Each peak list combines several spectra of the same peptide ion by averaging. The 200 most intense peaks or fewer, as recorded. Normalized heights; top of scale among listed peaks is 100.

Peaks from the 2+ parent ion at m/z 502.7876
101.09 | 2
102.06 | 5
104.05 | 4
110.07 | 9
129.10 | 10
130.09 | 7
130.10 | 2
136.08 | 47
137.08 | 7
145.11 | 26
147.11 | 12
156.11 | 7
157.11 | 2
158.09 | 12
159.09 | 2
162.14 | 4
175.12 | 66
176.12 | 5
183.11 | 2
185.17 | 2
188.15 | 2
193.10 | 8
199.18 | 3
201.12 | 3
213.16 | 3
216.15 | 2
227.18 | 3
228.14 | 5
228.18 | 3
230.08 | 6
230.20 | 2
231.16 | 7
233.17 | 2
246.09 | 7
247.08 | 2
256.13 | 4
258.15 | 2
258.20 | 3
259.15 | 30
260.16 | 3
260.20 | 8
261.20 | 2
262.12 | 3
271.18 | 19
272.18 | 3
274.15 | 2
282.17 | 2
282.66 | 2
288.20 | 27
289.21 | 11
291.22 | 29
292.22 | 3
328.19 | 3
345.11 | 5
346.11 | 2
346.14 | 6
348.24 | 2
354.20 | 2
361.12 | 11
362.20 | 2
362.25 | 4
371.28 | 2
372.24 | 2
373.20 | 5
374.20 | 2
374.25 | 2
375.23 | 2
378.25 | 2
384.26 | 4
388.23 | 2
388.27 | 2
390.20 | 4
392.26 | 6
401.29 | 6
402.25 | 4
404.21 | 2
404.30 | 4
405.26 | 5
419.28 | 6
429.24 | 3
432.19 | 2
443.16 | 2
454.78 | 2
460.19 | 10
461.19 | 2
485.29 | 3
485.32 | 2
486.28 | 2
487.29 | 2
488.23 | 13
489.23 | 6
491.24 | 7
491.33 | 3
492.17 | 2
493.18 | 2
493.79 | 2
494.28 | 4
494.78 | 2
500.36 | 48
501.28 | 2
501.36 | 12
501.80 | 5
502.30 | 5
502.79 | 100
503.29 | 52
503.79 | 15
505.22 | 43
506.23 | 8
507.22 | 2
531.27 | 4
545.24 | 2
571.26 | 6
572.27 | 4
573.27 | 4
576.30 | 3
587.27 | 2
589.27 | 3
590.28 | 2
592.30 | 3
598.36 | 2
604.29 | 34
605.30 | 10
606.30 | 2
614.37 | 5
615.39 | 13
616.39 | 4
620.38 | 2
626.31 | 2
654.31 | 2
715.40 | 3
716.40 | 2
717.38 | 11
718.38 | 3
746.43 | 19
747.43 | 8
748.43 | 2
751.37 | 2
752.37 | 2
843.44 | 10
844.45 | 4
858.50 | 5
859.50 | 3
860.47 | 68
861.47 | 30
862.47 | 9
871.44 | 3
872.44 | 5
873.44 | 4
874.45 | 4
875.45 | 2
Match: (itraq4)-NMDVILR (99%)
Calculated monoisotopic mass: 1003.5606 Da
Peak assignments: imm. M (104.05), tag ion (145.11), y1-H2O (157.11), y1-NH3 (158.09), y1 (175.12), y1 13C (176.12), internal-VI-CO (185.17), internal-IL-CO (199.18), internal-VI (213.16), internal-IL (227.18), a1 (231.16), internal-MD (247.08), b1 (259.15), b1 13C (260.16), y2-NH3 (271.18), y2-NH3 13C (272.18), y2 (288.20), y2 13C (289.21), internal-DVI (328.19), internal-MDV (346.14), a2 (362.20), y3-NH3 (384.26), b2 (390.20), y3 (401.29), parent-H2O²⁺ (493.79), parent-NH3²⁺ (494.28), parent-NH3²⁺ 13C (494.78), y4 (500.36), y4 13C (501.36), parent²⁺ (502.79), parent²⁺ 13C (503.29), parent²⁺ 13C2 (503.79), b3 (505.22), b3 13C (506.23), b3 13C2 (507.22), a4 (576.30), b4-NH3 (587.27), y5-NH3 (598.36), b4 (604.29), b4 13C (605.30), b4 13C2 (606.30), y5 (615.39), y5 13C (616.39), b5 (717.38), b5 13C (718.38), y6 (746.43), y6 13C (747.43), y6 13C2 (748.43)

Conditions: Organism of origin: Plasmodium falciparum. Fragmentation mode: HCD.